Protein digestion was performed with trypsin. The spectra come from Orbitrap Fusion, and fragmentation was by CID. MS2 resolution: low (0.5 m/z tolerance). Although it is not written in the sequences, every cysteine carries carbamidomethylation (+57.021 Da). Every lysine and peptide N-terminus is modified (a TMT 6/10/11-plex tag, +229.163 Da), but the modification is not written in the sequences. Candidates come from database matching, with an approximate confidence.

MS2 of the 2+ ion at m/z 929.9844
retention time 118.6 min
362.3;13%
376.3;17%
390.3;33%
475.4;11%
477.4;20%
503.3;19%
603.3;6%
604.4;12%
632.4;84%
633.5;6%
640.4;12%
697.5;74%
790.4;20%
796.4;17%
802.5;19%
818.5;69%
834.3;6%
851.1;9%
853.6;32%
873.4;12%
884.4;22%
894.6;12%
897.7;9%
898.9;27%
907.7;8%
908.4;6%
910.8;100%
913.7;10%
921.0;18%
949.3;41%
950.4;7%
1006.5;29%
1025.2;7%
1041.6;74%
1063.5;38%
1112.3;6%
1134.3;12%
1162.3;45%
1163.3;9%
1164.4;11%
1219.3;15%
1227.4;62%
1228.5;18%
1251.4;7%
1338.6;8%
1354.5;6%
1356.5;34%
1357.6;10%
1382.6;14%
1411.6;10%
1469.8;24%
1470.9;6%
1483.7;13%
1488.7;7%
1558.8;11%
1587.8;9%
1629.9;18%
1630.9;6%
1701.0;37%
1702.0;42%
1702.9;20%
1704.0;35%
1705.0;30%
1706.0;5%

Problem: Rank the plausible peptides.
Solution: CIEWMGGVGYTK (almost certain)

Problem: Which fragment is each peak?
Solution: 376.3 y1, 477.4 y2, 640.4 y3, 697.5 y4, 796.4 y5, 853.6 y6, 910.8 y7, 1041.6 y8, 1227.4 y9, 1356.5 y10, 1469.8 y11, 390.3 b1, 503.3 b2, 632.4 b3, 818.5 b4, 949.3 b5, 1006.5 b6, 1063.5 b7, 1382.6 b10, 1483.7 b11, 362.3 a1, 475.4 a2, 604.4 a3, 790.4 a4, 921.0 precursor-H2O^2+, 633.5 b3 isotope, 950.4 b5 isotope, 1228.5 y9 isotope, 1357.6 y10 isotope, 1470.9 y11 isotope

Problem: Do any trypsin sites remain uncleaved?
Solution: None.

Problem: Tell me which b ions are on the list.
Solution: b1, b2, b3, b4, b5, b6, b7, b10 and b11.

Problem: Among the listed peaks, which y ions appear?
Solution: y1, y2, y3, y4, y5, y6, y7, y8, y9, y10 and y11.